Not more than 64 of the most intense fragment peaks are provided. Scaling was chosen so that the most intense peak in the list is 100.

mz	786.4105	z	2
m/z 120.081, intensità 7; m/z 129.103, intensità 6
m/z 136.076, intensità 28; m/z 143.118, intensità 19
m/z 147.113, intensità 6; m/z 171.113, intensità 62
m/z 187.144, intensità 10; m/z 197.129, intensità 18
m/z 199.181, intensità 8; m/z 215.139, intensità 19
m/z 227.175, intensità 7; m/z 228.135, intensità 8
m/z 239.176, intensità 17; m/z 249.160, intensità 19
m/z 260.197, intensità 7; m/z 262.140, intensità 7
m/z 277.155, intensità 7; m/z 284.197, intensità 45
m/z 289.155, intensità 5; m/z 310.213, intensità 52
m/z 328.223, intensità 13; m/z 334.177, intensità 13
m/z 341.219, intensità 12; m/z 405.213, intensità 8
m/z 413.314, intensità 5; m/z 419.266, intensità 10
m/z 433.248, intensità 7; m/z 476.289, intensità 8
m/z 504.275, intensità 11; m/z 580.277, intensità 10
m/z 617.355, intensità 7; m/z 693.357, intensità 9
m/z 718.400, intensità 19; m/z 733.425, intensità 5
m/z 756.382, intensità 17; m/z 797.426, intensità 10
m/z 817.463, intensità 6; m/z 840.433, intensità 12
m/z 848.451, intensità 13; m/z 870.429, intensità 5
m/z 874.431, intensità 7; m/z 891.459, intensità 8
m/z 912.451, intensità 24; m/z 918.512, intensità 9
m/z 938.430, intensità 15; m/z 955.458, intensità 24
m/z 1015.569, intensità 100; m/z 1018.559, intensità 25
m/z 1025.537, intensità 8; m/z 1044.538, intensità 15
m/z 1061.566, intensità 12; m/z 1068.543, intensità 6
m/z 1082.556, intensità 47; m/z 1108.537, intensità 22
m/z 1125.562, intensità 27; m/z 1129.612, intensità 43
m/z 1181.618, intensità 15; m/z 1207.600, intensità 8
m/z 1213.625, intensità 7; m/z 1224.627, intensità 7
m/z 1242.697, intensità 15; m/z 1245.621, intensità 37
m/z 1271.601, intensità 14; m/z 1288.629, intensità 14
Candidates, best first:
  VALYGIDFLM[Oxidation]K[Carbamyl]DK: 90%
Elemental formula: C72H114N16O21S | Calculated monoisotopic mass: 1570.8065 Da | Precursor mass error: -0.0 ppm | Intensity explained: 36% | Cleavages seen: 10 of 12 | Measured neutral mass: 1570.806 Da
Peak labels: 120.081 F immonium; 129.103 y1-H2O; 136.076 Y immonium; 143.118 a2; 147.113 y1; 171.113 b2; 262.140 y2; 284.197 b3; 334.177 internal LYG; 405.213 internal ALYG; 580.277 y4; 693.357 y5; 840.433 y6; 891.459 y7-CH4SO; 938.430 y7-NH3; 955.458 y7; 1061.566 y9-CH4SO; 1068.543 y8; 1108.537 y9-NH3; 1125.562 y9; 1224.627 y10-CH4SO; 1271.601 y10-NH3; 1288.629 y10

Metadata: This sample is of Enterobacter cloacae origin. Recorded for this sample: strain: ATCC 23355; material: cell lysate; extract: streptavidin enrichment of click-labelled proteins. The protease here was trypsin. Spectra from Q Exactive Plus. Fragments with a clear isotope pattern were recalculated as singly charged ions.